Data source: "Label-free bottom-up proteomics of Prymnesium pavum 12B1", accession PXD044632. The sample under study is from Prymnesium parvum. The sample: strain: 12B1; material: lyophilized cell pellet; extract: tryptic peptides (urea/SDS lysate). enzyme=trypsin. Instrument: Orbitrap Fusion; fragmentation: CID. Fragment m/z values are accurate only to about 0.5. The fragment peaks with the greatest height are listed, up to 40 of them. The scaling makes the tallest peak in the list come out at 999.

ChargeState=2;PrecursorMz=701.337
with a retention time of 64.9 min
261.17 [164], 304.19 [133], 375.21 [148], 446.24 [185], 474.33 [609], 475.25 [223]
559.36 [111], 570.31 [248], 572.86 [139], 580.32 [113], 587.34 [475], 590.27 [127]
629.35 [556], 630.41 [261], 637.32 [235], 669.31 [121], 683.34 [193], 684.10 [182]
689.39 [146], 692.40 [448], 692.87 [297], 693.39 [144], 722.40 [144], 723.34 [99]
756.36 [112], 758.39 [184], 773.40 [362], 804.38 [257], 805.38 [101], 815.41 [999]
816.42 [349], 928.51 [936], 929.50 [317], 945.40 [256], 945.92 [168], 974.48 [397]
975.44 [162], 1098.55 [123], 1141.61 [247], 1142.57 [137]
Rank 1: GAEGLGLDVDHYR, 99%
Modifications: none
Elemental formula: C60H92N18O21
Calculated mass: 1400.6684 Da
Share of listed intensity explained: 22%
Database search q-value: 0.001
Order not shown by the fragments: G1-A2, G4-L5, G6-L7, D10-R13
Labelled peaks:
mz,ion
692.40,p-H2O 2+
974.48,y8
804.38,y6
570.31,a7
637.32,y11 2+
975.44,y8 13C
689.39,y5
572.86,y10 2+
590.27,y4
580.32,b7-H2O
805.38,y6 13C